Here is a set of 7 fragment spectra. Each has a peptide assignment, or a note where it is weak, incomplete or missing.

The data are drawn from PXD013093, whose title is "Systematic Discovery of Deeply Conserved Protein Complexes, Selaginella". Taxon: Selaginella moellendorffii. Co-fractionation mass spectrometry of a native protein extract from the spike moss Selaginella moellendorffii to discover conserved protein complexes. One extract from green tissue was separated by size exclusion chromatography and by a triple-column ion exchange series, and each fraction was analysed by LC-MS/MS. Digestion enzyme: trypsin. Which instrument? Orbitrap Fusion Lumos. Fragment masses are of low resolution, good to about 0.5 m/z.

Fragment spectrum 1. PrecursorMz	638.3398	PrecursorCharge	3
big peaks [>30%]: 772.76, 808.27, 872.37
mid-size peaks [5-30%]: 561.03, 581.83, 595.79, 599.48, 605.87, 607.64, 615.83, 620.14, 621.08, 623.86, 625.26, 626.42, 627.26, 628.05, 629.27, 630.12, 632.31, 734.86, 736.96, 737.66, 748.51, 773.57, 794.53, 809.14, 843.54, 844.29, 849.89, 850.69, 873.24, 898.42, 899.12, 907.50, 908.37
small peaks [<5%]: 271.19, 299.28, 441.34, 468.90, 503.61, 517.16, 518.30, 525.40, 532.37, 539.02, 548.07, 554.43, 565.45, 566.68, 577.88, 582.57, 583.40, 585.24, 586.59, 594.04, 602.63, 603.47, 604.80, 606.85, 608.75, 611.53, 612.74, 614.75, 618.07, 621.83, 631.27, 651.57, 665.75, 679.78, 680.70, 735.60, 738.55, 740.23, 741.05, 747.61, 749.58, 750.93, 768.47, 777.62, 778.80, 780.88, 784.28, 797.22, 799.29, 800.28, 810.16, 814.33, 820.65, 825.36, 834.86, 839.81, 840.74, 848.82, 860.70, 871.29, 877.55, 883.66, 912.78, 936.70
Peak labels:
736.96 → y14²⁺
772.76 → y15²⁺ +A
808.27 → y16²⁺ +A
872.37 → y18²⁺ +GA
907.50 → y19²⁺ +A
441.34 → b6
Possible identities:
1) VAGAAADAGLNLDEVKAEAK | 90%
Mods: none | Theoretical neutral mass: 1911.9902 Da | Bonds covered: 5 of 19

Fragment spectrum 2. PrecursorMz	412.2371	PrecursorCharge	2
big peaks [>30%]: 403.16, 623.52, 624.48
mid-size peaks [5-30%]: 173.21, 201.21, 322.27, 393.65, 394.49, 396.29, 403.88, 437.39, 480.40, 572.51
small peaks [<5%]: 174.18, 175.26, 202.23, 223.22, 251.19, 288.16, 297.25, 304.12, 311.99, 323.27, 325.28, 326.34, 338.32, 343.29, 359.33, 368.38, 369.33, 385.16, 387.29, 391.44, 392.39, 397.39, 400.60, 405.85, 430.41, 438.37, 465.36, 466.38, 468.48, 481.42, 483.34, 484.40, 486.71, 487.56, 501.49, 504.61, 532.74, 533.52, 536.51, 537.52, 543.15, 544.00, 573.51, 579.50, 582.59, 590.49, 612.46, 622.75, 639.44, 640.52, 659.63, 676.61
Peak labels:
175.26 → y1 +R
338.32 → y2 +Y
437.39 → y3 +V
536.51 → y4 +V
623.52 → y5 +S
201.21 → b2 +TV
369.33 → b4-H2O
173.21 → a2
359.33 → a4
403.16 → parent-H2O²⁺
438.37 → y3+i
537.52 → y4+i
624.48 → y5+i
Possible identities:
1) TVSVVYR | 45%

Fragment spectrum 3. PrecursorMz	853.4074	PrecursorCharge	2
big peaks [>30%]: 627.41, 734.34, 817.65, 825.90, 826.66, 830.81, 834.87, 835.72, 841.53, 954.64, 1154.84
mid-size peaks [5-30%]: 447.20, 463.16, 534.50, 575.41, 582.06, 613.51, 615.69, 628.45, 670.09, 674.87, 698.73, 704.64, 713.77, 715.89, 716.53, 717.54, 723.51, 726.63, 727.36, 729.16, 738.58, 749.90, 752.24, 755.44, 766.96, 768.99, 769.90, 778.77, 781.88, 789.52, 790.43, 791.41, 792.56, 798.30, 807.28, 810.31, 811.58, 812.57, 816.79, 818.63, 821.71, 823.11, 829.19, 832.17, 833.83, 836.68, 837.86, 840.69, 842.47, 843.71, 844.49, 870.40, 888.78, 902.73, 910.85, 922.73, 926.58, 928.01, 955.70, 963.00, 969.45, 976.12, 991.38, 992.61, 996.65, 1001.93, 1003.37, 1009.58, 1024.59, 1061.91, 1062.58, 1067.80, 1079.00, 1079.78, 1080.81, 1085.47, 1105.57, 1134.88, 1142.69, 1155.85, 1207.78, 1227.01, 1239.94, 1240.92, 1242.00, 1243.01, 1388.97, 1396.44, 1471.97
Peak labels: no assignments
Possible identities: no reliable match

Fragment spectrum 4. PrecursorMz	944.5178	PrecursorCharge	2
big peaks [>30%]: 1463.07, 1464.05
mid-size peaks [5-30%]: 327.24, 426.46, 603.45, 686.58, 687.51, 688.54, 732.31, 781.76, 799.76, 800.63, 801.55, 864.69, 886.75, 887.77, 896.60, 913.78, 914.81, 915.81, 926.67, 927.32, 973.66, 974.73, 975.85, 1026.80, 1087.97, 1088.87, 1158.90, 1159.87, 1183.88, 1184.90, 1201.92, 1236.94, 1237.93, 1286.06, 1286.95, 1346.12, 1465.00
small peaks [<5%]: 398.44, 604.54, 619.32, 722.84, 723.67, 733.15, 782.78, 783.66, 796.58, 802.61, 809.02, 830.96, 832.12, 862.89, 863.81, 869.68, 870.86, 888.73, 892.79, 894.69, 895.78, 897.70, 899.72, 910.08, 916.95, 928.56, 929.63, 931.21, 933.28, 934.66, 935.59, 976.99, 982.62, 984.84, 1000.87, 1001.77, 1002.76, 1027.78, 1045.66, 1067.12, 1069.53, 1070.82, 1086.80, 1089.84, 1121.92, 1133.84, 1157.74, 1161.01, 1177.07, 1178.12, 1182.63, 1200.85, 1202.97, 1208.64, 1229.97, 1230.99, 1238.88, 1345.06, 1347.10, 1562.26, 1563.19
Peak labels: no assignments
Possible identities: unidentified

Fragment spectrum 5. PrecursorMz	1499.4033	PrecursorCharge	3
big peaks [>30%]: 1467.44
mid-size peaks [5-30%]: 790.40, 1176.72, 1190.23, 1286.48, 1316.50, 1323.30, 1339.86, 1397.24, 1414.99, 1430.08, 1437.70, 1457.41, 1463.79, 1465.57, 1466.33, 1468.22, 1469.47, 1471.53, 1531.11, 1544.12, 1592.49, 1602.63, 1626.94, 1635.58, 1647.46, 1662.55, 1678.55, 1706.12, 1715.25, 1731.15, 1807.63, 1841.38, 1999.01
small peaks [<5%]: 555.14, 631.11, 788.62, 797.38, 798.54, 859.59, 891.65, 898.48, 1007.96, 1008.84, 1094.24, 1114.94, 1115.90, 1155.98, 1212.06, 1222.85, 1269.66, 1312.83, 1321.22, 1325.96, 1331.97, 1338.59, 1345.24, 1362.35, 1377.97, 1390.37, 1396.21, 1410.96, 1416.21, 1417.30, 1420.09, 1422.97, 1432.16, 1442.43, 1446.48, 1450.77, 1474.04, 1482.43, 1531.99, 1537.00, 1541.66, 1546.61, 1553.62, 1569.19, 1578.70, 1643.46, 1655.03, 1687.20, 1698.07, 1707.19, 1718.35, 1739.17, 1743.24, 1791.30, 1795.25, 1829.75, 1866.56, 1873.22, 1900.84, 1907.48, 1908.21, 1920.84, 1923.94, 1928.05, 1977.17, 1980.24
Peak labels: no assignments
Possible identities: unassigned

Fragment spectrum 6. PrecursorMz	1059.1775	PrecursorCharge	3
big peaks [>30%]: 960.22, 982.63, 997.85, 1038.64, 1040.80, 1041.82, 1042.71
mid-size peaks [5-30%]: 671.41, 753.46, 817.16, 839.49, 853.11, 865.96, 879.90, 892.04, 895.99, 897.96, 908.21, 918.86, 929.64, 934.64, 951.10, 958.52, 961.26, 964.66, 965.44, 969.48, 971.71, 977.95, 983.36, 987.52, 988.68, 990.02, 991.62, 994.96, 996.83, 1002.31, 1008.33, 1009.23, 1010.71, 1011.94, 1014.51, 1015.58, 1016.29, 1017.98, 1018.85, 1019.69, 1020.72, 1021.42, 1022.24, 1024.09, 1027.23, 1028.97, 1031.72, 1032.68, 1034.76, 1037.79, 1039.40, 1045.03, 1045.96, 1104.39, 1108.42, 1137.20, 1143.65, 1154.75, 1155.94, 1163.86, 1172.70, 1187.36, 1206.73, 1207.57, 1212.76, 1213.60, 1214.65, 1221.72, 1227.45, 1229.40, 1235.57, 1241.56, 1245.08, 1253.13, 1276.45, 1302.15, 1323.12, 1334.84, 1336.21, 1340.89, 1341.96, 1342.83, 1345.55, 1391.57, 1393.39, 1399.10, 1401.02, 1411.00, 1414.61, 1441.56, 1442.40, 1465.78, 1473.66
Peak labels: no assignments
Possible identities: none found

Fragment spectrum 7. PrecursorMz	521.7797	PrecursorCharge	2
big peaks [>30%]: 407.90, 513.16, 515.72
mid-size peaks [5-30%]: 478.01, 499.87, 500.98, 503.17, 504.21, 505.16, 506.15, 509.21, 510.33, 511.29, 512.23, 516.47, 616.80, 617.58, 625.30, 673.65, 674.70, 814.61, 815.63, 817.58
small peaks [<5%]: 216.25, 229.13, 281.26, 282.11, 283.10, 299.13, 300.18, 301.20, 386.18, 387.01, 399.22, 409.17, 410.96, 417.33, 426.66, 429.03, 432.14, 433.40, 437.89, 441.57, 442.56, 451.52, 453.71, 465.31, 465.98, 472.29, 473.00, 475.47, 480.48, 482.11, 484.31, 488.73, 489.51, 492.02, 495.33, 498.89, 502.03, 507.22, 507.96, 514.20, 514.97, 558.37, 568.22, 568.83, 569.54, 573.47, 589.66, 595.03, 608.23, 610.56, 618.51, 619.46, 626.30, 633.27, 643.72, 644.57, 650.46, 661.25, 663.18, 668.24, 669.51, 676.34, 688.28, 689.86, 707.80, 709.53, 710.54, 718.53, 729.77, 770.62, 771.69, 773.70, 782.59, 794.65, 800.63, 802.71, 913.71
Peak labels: no assignments
Possible identities: unidentified